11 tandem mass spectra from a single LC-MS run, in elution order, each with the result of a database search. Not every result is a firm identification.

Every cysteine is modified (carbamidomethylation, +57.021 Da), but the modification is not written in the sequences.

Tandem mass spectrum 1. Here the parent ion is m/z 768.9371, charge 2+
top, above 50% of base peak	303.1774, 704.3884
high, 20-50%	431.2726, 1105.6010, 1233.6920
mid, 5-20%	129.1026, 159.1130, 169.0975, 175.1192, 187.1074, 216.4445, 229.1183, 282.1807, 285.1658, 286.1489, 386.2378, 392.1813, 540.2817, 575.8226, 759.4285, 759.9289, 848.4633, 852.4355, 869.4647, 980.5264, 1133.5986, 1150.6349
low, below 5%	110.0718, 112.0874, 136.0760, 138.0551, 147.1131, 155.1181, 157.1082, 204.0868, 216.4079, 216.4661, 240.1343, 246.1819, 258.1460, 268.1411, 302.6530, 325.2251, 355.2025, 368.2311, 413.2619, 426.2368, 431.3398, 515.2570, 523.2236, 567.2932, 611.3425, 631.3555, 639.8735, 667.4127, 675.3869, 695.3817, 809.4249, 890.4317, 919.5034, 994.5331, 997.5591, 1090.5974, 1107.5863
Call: KSVAPAIPTRPDQR at M+1
Estimated probability: 99%
PTMs: none
Formula: C66H114N22O20
Intensity explained: 60%
From protein: Adenylyl cyclase-associated protein (EmuJ_000897100, A0A068YG57)
Peak identities: 175.1192 (y1), 303.1774 (y2), 515.2570 (y4), 869.4647 (y7), 1150.6349 (y10), 575.8226 (y10^2+), 611.3425 (y11^2+), 704.3884 (y13^2+), 386.2378 (b4), 667.4127 (b7), 1233.6920 (b12), 157.1082 (y1-H2O), 285.1658 (y2-H2O), 286.1489 (y2-NH3), 852.4355 (y7-NH3), 1133.5986 (y10-NH3), 695.3817 (y13-H2O^2+), 368.2311 (b4-H2O), 759.4285 (parent-H2O^2+), 759.9289 (parent-NH3^2+), 159.1130 (int(SV-CO)), 169.0975 (int(AP)), 187.1074 (int(SV)), 240.1343 (int(APA)), 258.1460 (int(SVA)), 282.1807 (int(PAI)), 112.0874 (immonium R-NH3)

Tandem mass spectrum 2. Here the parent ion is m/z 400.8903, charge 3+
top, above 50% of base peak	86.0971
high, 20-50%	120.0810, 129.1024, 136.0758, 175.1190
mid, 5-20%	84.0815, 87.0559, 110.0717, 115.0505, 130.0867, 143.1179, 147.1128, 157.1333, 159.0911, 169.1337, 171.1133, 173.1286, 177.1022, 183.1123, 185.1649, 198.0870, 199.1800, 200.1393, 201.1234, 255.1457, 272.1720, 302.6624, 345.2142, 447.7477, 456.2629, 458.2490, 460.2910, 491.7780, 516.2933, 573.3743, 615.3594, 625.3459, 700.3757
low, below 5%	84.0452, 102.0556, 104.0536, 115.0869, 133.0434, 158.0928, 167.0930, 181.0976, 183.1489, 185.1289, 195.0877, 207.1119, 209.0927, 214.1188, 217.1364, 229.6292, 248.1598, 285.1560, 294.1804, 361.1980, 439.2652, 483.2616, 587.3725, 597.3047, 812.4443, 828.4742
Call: GGGSIKLEPWR at M+1
Estimated probability: 99%
PTMs: none
Formula: C54H86N16O15
Intensity explained: 37%
From protein: F-actin-capping protein subunit alpha (EmuJ_000989000, A0A068YFS1)
Peak identities: 175.1190 (y1), 361.1980 (y2), 458.2490 (y3), 229.6292 (y3^2+), 700.3757 (y5), 828.4742 (y6), 115.0505 (b2), 158.0928 (y1-NH3), 483.2616 (b6-NH3), 87.0559 (a2), 84.0452 (immonium E-H2O), 84.0815 (immonium K-NH3), 86.0971 (immonium L/I), 102.0556 (immonium E), 159.0911 (immonium W)

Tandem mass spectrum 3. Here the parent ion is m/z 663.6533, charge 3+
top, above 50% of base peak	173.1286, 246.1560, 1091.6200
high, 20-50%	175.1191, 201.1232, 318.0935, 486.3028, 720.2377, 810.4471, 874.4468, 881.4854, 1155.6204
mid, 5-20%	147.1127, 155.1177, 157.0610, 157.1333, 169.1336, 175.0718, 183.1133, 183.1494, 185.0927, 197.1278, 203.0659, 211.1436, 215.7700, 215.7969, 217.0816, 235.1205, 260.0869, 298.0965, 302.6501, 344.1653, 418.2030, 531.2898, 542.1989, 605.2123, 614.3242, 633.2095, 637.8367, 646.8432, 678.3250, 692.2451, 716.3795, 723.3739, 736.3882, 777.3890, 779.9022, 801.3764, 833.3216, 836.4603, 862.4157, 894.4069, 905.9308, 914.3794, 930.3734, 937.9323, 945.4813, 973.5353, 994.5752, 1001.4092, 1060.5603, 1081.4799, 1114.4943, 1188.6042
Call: LSGDYCHPIAPVM(+15.99)LGDAR at M+1
Estimated probability: 99%
PTMs: oxidation on M13
Formula: C85H134N24O27S2
Intensity explained: 65%
From protein: 2 amino 3 ketobutyrate coenzyme A ligase (EmuJ_000107200, A0A087VY86)
Peak identities: 175.1191 (y1), 246.1560 (y2), 418.2030 (y4), 531.2898 (y5), 678.3250 (y6), 777.3890 (y7), 874.4468 (y8), 945.4813 (y9), 1155.6204 (y11), 646.8432 (y12^2+), 894.4069 (y16^2+), 937.9323 (y17^2+), 201.1232 (b2), 833.3216 (b7), 930.3734 (b8), 1114.4943 (b10), 614.3242 (y6-CH4SO), 810.4471 (y8-CH4SO), 881.4854 (y9-CH4SO), 1091.6200 (y11-CH4SO), 637.8367 (y12-H2O^2+), 862.4157 (y16-CH4SO^2+), 905.9308 (y17-CH4SO^2+), 183.1133 (b2-H2O), 173.1286 (a2), 169.1336 (int(PV-CO)), 183.1494 (int(PI-CO)), 197.1278 (int(PV)), 211.1436 (int(PI)), 235.1205 (int(HP)), 260.0869 (int(SGD)), 298.0965 (int(CH)), 344.1653 (int(PVM(+15.99)))

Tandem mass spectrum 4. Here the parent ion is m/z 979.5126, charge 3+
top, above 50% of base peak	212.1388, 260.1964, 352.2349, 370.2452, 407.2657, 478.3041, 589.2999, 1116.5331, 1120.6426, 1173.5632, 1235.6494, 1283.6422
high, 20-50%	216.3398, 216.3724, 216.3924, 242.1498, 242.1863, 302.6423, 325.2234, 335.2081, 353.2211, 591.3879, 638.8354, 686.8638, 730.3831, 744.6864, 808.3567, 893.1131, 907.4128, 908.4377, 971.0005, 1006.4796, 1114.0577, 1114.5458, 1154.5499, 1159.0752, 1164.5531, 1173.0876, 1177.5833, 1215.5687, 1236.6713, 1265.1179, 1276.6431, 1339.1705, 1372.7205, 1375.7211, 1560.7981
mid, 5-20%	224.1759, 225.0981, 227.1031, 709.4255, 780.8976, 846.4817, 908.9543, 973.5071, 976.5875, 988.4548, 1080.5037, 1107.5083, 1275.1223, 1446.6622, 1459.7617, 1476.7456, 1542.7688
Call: KLQPEIHSEDVVTSHDGSTNGLIAFIK at M+1
Estimated probability: 99%
PTMs: none
Formula: C129H207N35O43
Intensity explained: 68%
From protein: Glucose-6-phosphate isomerase (PGI, A7LKP5)
Peak identities: 260.1964 (y2), 407.2657 (y3), 478.3041 (y4), 591.3879 (y5), 976.5875 (y9), 1120.6426 (y11), 1235.6494 (y12), 1372.7205 (y13), 686.8638 (y13^2+), 1459.7617 (y14), 730.3831 (y14^2+), 1560.7981 (y15), 780.8976 (y15^2+), 1114.0577 (y21^2+), 1283.6422 (y24^2+), 242.1863 (b2), 370.2452 (b3), 709.4255 (b6), 846.4817 (b7), 1177.5833 (b10), 589.2999 (b10^2+), 1276.6431 (b11), 638.8354 (b11^2+), 1375.7211 (b12), 1476.7456 (b13), 908.4377 (b16^2+), 1116.5331 (b21^2+), 1173.0876 (b22^2+), 1265.1179 (b24^2+), 1542.7688 (y15-H2O), 1275.1223 (y24-NH3^2+), 1339.1705 (y25-NH3^2+), 224.1759 (b2-H2O), 352.2349 (b3-H2O), 353.2211 (b3-NH3), 1107.5083 (b21-H2O^2+), 1164.5531 (b22-NH3^2+), 973.5071 (parent-NH3^3+), 225.0981 (int(HS)), 227.1031 (int(PE)), 242.1498 (int(LQ))

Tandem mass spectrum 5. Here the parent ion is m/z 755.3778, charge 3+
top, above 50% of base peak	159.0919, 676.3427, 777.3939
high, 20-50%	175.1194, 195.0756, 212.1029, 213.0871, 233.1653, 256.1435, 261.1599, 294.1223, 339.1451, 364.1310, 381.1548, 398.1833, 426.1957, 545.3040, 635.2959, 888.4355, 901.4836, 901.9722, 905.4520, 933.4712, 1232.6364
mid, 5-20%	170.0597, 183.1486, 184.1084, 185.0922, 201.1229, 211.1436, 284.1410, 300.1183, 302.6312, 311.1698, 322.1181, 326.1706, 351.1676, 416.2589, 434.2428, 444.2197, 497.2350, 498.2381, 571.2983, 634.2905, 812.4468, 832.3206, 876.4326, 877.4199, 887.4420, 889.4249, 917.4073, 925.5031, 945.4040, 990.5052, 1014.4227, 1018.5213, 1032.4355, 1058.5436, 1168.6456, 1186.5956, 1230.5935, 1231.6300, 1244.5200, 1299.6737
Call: NPWPNVDAHSGVLLQHFGM(+15.99)K at M+1
Estimated probability: 90%
PTMs: oxidation on M19
Formula: C102H151N29O28S
Intensity explained: 38%
From protein: Citrate synthase (EmuJ_001028500, A0A068YK77)
Peak identities: 351.1676 (y3), 498.2381 (y4), 635.2959 (y5), 876.4326 (y7), 1232.6364 (y11), 933.4712 (y17^2+), 212.1029 (b2), 398.1833 (b3), 434.2428 (y4-CH4SO), 571.2983 (y5-CH4SO), 1168.6456 (y11-CH4SO), 676.3427 (y12-H2O^2+), 195.0756 (b2-NH3), 381.1548 (b3-NH3), 184.1084 (a2), 311.1698 (int(PNV)), 426.1957 (int(PNVD)), 497.2350 (int(PNVDA)), 634.2905 (int(PNVDAH)), 159.0919 (immonium W)

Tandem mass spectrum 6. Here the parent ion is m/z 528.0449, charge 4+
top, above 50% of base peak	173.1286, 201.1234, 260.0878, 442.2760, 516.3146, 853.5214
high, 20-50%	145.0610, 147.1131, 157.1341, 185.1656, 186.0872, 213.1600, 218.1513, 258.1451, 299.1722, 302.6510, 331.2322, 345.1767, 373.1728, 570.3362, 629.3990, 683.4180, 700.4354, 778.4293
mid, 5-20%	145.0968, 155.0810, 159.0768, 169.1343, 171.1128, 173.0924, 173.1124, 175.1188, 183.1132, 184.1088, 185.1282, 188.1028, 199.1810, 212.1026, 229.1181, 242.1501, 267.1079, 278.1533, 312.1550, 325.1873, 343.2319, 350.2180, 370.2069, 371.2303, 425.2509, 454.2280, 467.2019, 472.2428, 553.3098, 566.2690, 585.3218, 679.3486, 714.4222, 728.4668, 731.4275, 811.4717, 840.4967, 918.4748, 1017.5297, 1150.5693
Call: SGDIVLVHSAGGGVGTAIGQLAK at M+2
Estimated probability: 99%
PTMs: none
Formula: C91H155N27O30
Intensity explained: 59%
From protein: Synaptic vesicle membrane protein VAT 1 (EmuJ_000935200, A0A068YH49)
Peak identities: 147.1131 (y1), 218.1513 (y2), 331.2322 (y3), 516.3146 (y5), 629.3990 (y6), 700.4354 (y7), 145.0610 (b2), 260.0878 (b3), 373.1728 (b4), 472.2428 (b5), 585.3218 (b6), 201.1234 (y2-NH3), 840.4967 (y9-H2O), 454.2280 (b5-H2O), 345.1767 (a4), 145.0968 (int(TA-CO)), 155.0810 (int(TA-H2O)), 157.1341 (int(AI-CO)), 159.0768 (int(SA)), 171.1128 (int(IG)), 173.0924 (int(TA)), 185.1282 (int(AI)), 185.1656 (int(IV-CO)), 186.0872 (int(GQ)), 213.1600 (int(IV)), 229.1181 (int(DI)), 242.1501 (int(QL)), 258.1451 (int(VGT)), 299.1722 (int(IGQ)), 350.2180 (int(LVH)), 370.2069 (int(AIGQ))

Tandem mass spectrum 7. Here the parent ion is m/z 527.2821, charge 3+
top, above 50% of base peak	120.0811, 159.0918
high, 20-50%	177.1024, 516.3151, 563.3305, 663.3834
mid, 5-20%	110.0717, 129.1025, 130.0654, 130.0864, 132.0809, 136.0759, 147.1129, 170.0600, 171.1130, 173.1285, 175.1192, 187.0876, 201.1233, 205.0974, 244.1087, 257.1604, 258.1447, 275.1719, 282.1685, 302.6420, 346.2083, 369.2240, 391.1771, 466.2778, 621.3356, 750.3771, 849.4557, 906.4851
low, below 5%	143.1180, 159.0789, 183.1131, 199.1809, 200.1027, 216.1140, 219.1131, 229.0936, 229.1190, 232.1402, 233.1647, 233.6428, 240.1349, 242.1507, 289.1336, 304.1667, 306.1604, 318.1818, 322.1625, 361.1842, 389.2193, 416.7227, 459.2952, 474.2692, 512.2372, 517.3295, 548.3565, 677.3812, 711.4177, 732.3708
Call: LSEELAFLNPPPPR
Estimated probability: 65%
Other contenders: none of these - 35%
Peak identities: 175.1192 (y1), 369.2240 (y3), 466.2778 (y4), 233.6428 (y4^2+), 563.3305 (y5), 282.1685 (y5^2+), 201.1233 (b2), 183.1131 (b2-H2O), 173.1285 (a2), 389.2193 (int(PPPP)), 120.0811 (immonium F)

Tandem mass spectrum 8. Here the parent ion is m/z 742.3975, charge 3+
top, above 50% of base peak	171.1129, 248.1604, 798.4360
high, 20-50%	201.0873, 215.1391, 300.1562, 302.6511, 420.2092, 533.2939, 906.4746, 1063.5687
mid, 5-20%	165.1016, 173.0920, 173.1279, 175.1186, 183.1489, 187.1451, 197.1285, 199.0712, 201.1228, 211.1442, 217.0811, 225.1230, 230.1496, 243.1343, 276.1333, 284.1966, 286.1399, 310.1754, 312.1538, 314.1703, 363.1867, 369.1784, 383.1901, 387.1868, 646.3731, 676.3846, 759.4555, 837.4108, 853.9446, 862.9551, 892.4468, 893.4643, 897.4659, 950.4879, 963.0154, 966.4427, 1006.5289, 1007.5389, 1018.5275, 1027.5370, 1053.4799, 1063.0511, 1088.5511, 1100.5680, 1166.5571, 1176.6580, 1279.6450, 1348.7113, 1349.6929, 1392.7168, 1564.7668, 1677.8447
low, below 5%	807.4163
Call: VAELSEPLERPEDIILGDTK at M+1
Estimated probability: 99%
PTMs: none
Formula: C97H162N24O35
Intensity explained: 70%
From protein: Beta parvin (EmuJ_000805600, A0A068YDT9)
Peak identities: 248.1604 (y2), 363.1867 (y3), 420.2092 (y4), 533.2939 (y5), 646.3731 (y6), 759.4555 (y7), 798.4360 (y14^2+), 862.9551 (y15^2+), 906.4746 (y16^2+), 963.0154 (y17^2+), 1027.5370 (y18^2+), 1063.0511 (y19^2+), 171.1129 (b2), 300.1562 (b3), 230.1496 (y2-H2O), 173.0920 (y3-H2O^2+), 853.9446 (y15-H2O^2+), 897.4659 (y16-H2O^2+), 1018.5275 (y18-H2O^2+), 950.4879 (b9-H2O), 173.1279 (int(LS-CO)), 183.1489 (int(PL-CO)), 199.0712 (int(SE-H2O)), 201.0873 (int(AE)), 201.1228 (int(LS)), 211.1442 (int(PL)), 215.1391 (int(EL-CO)), 217.0811 (int(SE)), 225.1230 (int(EL-H2O)), 243.1343 (int(EL)), 284.1966 (int(ILG)), 286.1399 (int(LGD)), 314.1703 (int(AEL)), 387.1868 (int(LGDT))

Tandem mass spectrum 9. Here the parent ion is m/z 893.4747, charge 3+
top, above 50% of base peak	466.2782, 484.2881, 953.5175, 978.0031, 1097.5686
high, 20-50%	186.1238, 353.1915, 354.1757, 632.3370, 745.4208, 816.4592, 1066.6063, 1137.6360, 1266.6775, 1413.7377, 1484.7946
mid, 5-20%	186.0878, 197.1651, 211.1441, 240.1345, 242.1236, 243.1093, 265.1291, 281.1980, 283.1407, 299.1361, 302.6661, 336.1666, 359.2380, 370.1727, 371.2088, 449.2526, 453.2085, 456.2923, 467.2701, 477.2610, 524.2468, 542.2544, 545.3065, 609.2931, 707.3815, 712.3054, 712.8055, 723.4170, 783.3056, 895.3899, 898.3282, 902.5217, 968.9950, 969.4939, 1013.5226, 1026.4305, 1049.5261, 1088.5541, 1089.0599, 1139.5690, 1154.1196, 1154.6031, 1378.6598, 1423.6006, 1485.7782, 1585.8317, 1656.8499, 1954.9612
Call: ANGKLPAAPSNATAFEALHALSGELAR at M+1
Estimated probability: 99%
PTMs: none
Formula: C117H189N35O37
Intensity explained: 80%
From protein: Microtubule associated protein 1S (EmuJ_000346700, A0A068XZZ3)
Peak identities: 359.2380 (y3), 545.3065 (y5), 632.3370 (y6), 745.4208 (y7), 816.4592 (y8), 953.5175 (y9), 477.2610 (y9^2+), 1066.6063 (y10), 1137.6360 (y11), 1266.6775 (y12), 1413.7377 (y13), 707.3815 (y13^2+), 1484.7946 (y14), 1585.8317 (y15), 1656.8499 (y16), 978.0031 (y19^2+), 1013.5226 (y20^2+), 1097.5686 (y22^2+), 1154.1196 (y23^2+), 186.0878 (b2), 243.1093 (b3), 371.2088 (b4), 484.2881 (b5), 723.4170 (b8), 968.9950 (y19-H2O^2+), 969.4939 (y19-NH3^2+), 1088.5541 (y22-H2O^2+), 1089.0599 (y22-NH3^2+), 353.1915 (b4-H2O), 354.1757 (b4-NH3), 466.2782 (b5-H2O), 467.2701 (b5-NH3), 456.2923 (a5), 186.1238 (int(GK)), 211.1441 (int(LP)), 240.1345 (int(PAA)), 299.1361 (int(PSN)), 370.1727 (int(APSN)), 542.2544 (int(PSNATA))

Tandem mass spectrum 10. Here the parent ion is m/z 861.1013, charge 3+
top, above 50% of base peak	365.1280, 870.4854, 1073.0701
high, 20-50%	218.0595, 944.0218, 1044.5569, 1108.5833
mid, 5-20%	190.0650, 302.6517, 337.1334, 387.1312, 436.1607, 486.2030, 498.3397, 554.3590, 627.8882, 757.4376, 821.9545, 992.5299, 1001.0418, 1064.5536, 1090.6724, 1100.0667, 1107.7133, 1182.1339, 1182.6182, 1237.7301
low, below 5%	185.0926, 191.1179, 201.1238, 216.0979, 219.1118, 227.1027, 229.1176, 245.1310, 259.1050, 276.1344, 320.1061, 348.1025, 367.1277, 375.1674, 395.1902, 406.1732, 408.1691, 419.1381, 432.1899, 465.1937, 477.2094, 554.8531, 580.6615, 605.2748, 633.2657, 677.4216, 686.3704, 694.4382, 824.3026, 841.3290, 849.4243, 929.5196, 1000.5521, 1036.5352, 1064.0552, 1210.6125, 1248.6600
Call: CGFAGSNFPECVFPSVLGRPILR at M+1
Estimated probability: 99%
PTMs: only the fixed ones
Formula: C116H178N32O31S2
Intensity explained: 85%
From protein: Actin protein 2 B (EmuJ_000801400, A0A068YDY9)
Peak identities: 498.3397 (y4), 554.3590 (y10^2+), 627.8882 (y11^2+), 677.4216 (y12^2+), 757.4376 (y13^2+), 821.9545 (y14^2+), 870.4854 (y15^2+), 944.0218 (y16^2+), 1001.0418 (y17^2+), 1044.5569 (y18^2+), 1073.0701 (y19^2+), 1108.5833 (y20^2+), 218.0595 (b2), 365.1280 (b3), 436.1607 (b4), 841.3290 (b8), 694.4382 (y6-NH3), 1090.6724 (y10-NH3), 1237.7301 (y11-NH3), 992.5299 (y17-NH3^2+), 1064.0552 (y19-H2O^2+), 1064.5536 (y19-NH3^2+), 1100.0667 (y20-NH3^2+), 824.3026 (b8-NH3), 190.0650 (a2), 337.1334 (a3), 408.1691 (a4), 185.0926 (int(PS)), 191.1179 (int(FA-CO)), 216.0979 (int(AGS)), 219.1118 (int(FA)), 227.1027 (int(PE)), 245.1310 (int(FP)), 259.1050 (int(GSN)), 276.1344 (int(GFA)), 387.1312 (int(PEC)), 406.1732 (int(GSNF)), 486.2030 (int(PECV)), 633.2657 (int(PECVF))

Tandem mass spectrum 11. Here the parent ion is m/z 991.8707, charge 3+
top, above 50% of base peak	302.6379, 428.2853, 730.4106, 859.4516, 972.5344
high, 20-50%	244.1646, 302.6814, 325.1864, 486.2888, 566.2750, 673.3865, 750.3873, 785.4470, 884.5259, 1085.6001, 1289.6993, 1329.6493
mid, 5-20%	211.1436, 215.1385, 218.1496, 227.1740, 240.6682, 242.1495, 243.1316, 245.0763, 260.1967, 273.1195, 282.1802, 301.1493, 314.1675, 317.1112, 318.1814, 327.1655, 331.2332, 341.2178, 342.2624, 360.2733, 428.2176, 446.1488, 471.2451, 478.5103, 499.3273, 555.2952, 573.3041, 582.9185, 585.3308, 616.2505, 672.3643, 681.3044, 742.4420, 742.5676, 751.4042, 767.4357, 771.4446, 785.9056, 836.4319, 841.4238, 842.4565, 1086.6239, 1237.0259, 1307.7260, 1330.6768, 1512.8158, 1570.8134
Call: IPNLFTVVSNDELGAIGFLIEGPSSAAIK at M+1
Estimated probability: 99%
PTMs: none
Formula: C136H218N32O42
Intensity explained: 46%
From protein: Filamin (EmuJ_000859700, A0A068YFL8)
Peak identities: 260.1967 (y2), 331.2332 (y3), 673.3865 (y7), 730.4106 (y8), 859.4516 (y9), 972.5344 (y10), 1289.6993 (y13), 211.1436 (b2), 325.1864 (b3), 585.3308 (b5), 785.4470 (b7), 884.5259 (b8), 1085.6001 (b10), 1329.6493 (b12), 1570.8134 (b15), 1512.8158 (y16-H2O), 767.4357 (b7-H2O), 242.1495 (int(LGA)), 301.1493 (int(VSN)), 317.1112 (int(SND)), 318.1814 (int(IGF)), 446.1488 (int(SNDE)), 573.3041 (int(PNLFT))

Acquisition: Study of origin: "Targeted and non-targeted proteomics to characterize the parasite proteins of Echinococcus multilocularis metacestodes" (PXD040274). Material from Echinococcus multilocularis was analysed. Sample details: material: metacestode vesicle tissue; method: nanoLC C18, Q Exactive, data-dependent label-free. The proteins had been digested by trypsin. Method used for fragmentation: HCD.